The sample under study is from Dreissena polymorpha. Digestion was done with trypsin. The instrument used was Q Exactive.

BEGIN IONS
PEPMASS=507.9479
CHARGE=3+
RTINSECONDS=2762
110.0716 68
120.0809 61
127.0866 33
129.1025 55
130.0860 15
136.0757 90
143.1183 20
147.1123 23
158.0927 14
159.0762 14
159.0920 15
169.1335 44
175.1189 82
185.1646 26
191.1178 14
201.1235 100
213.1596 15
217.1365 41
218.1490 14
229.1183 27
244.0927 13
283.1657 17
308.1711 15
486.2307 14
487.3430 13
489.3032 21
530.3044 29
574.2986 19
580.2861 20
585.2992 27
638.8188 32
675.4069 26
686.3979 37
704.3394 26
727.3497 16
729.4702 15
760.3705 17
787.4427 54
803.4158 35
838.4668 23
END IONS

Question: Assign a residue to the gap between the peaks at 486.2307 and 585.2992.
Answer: The interval measures 99.0685 and matches valine (V), residue mass 99.0684.

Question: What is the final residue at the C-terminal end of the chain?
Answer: The residue is lysine (K).

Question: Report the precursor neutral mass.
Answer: First m/z − 1.00728, then × 3: 1520.822 Da.

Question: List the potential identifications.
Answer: NKDQVVYSVSALAK, 99%

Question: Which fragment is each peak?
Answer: 147.1123 is y1, 218.1490 is y2, 489.3032 is y5, 675.4069 is y7, 838.4668 is y8, 486.2307 is b4, 585.2992 is b5, 129.1025 is y1-H2O, 130.0860 is y1-NH3, 201.1235 is y2-NH3, 136.0757 is immonium Y

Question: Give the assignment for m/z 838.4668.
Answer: m/z 838.4668, ion y8, the last 8 residues (YSVSALAK), charge 1+.